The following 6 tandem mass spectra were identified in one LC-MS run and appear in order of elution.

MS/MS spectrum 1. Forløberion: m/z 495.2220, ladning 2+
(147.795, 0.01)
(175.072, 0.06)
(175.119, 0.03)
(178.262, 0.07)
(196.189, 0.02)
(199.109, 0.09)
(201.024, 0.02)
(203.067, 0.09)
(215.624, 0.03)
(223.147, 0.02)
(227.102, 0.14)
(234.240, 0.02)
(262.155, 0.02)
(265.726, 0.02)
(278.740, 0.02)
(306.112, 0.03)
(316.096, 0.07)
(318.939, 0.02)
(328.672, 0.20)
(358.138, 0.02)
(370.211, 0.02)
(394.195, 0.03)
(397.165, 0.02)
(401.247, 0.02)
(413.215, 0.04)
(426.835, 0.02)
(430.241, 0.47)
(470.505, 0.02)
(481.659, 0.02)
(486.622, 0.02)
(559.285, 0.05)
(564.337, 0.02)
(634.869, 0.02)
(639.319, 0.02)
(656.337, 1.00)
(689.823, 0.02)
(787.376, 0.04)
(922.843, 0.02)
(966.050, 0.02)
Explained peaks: 175.12 = y1 | 430.24 = y4 | 215.62 = y4++ | 559.29 = y5 | 656.34 = y6 | 328.67 = y6++ | 787.38 = y7 | 394.20 = y7++ | 203.07 = b2 | 413.22 = y4-NH3 | 316.10 = b3-H2O | 175.07 = a2 | 306.11 = a3 | 199.11 = int. PE-CO | 227.10 = int. PE
Peptide: DSMPEPASR
P(correct): 0.99
Share of listed intensity explained: 83%; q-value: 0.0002; Taxon: Homo sapiens

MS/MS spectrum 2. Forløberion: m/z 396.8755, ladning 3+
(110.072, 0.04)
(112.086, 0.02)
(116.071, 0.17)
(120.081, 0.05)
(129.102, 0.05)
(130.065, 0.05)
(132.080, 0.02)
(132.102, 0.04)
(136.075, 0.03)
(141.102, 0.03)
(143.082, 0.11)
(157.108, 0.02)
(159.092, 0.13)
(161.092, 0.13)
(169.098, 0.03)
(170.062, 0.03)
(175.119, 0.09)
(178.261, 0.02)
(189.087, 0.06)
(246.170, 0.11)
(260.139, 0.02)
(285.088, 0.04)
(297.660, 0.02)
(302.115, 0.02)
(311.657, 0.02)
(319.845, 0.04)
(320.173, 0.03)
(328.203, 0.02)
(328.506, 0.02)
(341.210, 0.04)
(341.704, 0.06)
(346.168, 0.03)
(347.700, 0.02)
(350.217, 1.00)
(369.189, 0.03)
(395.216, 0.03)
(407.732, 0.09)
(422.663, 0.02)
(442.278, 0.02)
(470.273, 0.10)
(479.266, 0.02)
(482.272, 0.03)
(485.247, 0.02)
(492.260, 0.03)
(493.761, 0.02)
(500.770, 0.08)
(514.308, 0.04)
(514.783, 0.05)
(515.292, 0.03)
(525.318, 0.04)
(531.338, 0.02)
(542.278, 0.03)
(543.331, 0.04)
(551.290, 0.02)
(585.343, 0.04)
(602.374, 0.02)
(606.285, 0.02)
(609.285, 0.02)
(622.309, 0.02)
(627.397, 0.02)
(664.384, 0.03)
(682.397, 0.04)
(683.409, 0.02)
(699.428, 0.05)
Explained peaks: 175.12 = y1 | 531.34 = y4 | 602.37 = y5 | 699.43 = y6 | 350.22 = y6++ | 407.73 = y7++ | 500.77 = y8++ | 551.29 = y9++ | 189.09 = b2 | 157.11 = y1-H2O | 514.31 = y4-NH3 | 585.34 = y5-NH3 | 682.40 = y6-NH3 | 341.21 = y6-H2O++ | 341.70 = y6-NH3++ | 492.26 = y8-NH3++ | 161.09 = a2 | 141.10 = int. PA-CO | 169.10 = int. PA | 302.12 = int. WD | 525.32 = int. PATVR | 112.09 = imm(R-NH3) | 159.09 = imm(W)
Peptide: STWDPATVRR
P(correct): 0.99
Share of listed intensity explained: 58%; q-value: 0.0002; Taxon: Homo sapiens

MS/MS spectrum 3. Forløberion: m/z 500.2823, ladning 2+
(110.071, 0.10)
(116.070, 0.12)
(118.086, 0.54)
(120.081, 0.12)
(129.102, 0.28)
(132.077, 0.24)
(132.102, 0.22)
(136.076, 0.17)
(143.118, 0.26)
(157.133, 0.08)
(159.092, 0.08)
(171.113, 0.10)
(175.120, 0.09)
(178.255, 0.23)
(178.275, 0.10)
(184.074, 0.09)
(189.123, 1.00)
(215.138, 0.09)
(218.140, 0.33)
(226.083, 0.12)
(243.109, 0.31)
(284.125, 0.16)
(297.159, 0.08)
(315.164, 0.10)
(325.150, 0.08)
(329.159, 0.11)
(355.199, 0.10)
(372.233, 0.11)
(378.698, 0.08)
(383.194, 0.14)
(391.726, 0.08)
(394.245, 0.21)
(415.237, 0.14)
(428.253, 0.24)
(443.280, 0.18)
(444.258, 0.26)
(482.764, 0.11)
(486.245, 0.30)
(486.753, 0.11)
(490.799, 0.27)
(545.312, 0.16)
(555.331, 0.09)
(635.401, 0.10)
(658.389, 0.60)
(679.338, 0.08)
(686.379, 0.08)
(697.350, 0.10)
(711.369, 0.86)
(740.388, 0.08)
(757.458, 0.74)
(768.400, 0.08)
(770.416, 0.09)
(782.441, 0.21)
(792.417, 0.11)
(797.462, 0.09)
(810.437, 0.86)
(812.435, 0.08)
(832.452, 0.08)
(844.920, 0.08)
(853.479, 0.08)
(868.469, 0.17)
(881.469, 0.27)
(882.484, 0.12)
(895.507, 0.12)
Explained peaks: 132.10 = y1 | 189.12 = y2 | 658.39 = y6 | 757.46 = y7 | 243.11 = b2 | 868.47 = b8 | 171.11 = y2-H2O | 226.08 = b2-NH3 | 325.15 = b3-NH3
Peptide: NQVLREAGL
P(correct): 0.99
Share of listed intensity explained: 26%; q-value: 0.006; Taxon: Homo sapiens

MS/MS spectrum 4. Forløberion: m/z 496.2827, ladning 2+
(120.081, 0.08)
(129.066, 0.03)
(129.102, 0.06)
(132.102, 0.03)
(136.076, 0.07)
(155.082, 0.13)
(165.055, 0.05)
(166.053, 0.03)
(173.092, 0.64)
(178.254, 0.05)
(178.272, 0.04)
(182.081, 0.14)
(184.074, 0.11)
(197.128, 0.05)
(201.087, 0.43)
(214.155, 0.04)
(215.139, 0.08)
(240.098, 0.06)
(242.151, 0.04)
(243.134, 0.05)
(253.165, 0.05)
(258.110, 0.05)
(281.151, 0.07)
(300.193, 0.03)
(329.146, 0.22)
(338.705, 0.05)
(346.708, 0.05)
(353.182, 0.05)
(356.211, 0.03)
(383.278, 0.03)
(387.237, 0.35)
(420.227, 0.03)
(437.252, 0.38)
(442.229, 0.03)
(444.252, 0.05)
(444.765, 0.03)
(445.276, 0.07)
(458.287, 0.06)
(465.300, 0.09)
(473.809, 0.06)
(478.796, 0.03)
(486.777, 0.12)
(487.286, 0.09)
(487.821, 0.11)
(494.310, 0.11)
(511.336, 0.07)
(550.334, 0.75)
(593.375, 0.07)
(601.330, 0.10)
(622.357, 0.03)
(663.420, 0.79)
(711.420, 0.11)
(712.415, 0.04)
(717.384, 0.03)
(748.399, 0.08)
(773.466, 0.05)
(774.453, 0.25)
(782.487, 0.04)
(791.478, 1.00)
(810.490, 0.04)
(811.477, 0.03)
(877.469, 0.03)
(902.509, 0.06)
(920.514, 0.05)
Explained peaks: 182.08 = y1 | 281.15 = y2 | 437.25 = y3 | 550.33 = y4 | 663.42 = y5 | 791.48 = y6 | 920.51 = y7 | 201.09 = b2 | 329.15 = b3 | 442.23 = b4 | 711.42 = b6 | 356.21 = b6++ | 810.49 = b7 | 420.23 = y3-NH3 | 774.45 = y6-NH3 | 902.51 = y7-H2O | 173.09 = a2 | 782.49 = a7 | 214.16 = int. QL-CO | 240.10 = int. EQ-H2O | 242.15 = int. QL | 258.11 = int. EQ | 383.28 = int. LIR | 511.34 = int. QLIR | 136.08 = imm(Y)
Peptide: AEQLIRVY
P(correct): 0.99
Share of listed intensity explained: 67%; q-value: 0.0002; Taxon: Homo sapiens

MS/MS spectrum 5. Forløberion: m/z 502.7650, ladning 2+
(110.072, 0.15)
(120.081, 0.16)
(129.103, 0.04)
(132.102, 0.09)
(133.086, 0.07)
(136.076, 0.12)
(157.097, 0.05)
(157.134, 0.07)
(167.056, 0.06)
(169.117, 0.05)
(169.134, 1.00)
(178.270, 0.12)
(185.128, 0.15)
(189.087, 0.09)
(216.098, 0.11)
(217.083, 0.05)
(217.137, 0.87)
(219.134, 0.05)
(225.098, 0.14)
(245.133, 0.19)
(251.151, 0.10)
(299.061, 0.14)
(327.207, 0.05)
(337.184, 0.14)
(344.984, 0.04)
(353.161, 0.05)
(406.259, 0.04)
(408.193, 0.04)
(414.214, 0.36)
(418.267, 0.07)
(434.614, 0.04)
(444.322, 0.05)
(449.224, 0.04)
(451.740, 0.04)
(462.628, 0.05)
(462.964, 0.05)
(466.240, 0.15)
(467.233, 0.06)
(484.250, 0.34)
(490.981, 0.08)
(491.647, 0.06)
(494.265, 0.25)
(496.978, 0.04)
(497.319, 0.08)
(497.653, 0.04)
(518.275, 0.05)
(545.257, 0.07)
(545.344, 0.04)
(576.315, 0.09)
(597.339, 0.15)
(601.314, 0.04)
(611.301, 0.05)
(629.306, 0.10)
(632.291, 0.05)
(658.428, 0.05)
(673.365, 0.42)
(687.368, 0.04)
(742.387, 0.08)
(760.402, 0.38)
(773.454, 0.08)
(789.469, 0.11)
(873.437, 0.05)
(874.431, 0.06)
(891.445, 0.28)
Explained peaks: 132.10 = y1 | 484.25 = y4 | 597.34 = y5 | 760.40 = y6 | 891.45 = y7 | 245.13 = b2 | 408.19 = b3 | 873.44 = b7 | 466.24 = y4-H2O | 467.23 = y4-NH3 | 742.39 = y6-H2O | 217.14 = a2 | 353.16 = int. HSQ | 414.21 = int. YIH | 545.26 = int. MYIH | 110.07 = imm(H) | 136.08 = imm(Y)
Peptide: LMYIHSQL
P(correct): 0.99
Share of listed intensity explained: 42%; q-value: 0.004; Taxon: Homo sapiens

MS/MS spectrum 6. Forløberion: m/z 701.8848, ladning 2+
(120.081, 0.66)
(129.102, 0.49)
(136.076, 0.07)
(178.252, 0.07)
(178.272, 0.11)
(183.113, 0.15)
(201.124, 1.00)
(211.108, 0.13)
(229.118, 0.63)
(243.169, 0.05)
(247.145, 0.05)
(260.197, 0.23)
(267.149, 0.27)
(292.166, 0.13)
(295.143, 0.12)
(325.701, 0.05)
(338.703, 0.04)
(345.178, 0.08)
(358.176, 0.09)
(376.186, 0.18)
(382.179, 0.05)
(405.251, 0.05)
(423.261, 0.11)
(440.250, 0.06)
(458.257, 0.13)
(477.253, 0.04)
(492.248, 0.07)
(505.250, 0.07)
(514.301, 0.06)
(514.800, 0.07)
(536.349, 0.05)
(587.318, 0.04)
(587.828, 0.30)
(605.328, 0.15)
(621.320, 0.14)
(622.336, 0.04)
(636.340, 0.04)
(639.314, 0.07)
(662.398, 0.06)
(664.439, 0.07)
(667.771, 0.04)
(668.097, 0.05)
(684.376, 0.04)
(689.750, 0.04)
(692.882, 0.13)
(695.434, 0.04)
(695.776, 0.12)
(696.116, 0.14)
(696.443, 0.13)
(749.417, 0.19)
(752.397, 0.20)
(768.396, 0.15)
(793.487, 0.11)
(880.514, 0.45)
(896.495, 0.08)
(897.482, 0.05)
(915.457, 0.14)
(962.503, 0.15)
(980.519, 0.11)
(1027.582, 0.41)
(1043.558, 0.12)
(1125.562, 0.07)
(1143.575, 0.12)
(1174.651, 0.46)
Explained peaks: 260.20 = y2 | 423.26 = y3 | 536.35 = y4 | 664.44 = y5 | 793.49 = y6 | 880.51 = y7 | 1027.58 = y8 | 514.30 = y8++ | 1174.65 = y9 | 587.83 = y9++ | 229.12 = b2 | 376.19 = b3 | 980.52 = b8 | 1143.58 = b9 | 636.34 = b10++ | 243.17 = y2-NH3 | 405.25 = y3-H2O | 211.11 = b2-H2O | 358.18 = b3-H2O | 505.25 = b4-H2O | 962.50 = b8-H2O | 1125.56 = b9-H2O | 201.12 = a2 | 692.88 = parent-H2O++ | 247.15 = int. VF | 267.15 = int. FF-CO | 292.17 = int. YK | 295.14 = int. FF | 345.18 = int. SEK | 382.18 = int. FFS | 492.25 = int. FSEK | 120.08 = imm(F) | 136.08 = imm(Y) | 514.80 = y8++ isotope
Peptide: EVFFSEKIYKL
P(correct): 0.99
Share of listed intensity explained: 68%; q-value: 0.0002; Taxon: Homo sapiens

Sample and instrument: Sample from Homo sapiens. Cell lysis, HLA class I capture with W6/32 or HLA-DR capture with L243 on Protein A Sepharose, acetic acid elution, MWCO filtration, C18 StageTip desalting; nanoLC-MS/MS on in-house C18 columns, Orbitrap Elite (patients) or Fusion Lumos (cell lines). Sample details: clinical group: acute myeloid leukemia; extract: HLA-bound peptides (immunoprecipitation). Data were acquired on peptides that had not been treated with a protease. Fragmentation by HCD.